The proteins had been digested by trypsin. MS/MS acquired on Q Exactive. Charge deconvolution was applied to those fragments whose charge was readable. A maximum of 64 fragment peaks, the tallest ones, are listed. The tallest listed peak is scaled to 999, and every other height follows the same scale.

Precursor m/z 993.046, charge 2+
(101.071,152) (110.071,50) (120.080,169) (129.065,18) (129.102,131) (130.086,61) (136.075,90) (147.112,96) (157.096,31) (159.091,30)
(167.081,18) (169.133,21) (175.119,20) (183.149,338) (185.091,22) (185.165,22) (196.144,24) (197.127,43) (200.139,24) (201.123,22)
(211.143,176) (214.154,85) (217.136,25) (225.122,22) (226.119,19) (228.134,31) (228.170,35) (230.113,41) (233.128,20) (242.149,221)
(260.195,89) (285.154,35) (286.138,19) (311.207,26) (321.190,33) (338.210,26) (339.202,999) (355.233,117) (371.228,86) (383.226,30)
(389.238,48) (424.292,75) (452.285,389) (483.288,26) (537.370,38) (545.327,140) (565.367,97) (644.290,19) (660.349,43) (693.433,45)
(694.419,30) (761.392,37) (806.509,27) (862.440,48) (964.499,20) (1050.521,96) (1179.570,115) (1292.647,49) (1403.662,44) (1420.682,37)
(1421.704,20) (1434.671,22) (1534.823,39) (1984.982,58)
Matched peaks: 339.202 is b3, 452.285 is b4, 183.149 is a2, 242.149 is IQ internal, 211.143 is b2, 101.071 is immonium Q, 545.327 is y5, 129.102 is y1-H2O, 355.233 is IQI internal, 1179.570 is y11, 565.367 is b5, 1050.521 is y10, 147.112 is y1, 260.195 is y2, 371.228 is y3-H2O, 214.154 is IQ-CO internal, 424.292 is a4, 130.086 is y1-NH3, 1292.647 is y12, 389.238 is y3, 862.440 is y8, 693.433 is b6, 660.349 is y6, 537.370 is a5, 761.392 is y7, 321.190 is b3-H2O, 157.096 is GV internal, 806.509 is b7, 483.288 is QILQ internal, 311.207 is a3, 286.138 is GVE internal
Candidates:
#1 PIQILQLESTTTDGVELK	99%
Formula: C87H149N21O31; Theoretical neutral mass: 1984.0728 Da; Share of listed intensity explained: 77%; Bond coverage: 14 of 17; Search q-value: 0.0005; Order not shown by the fragments: P1-I2, S9-T10, G14-V15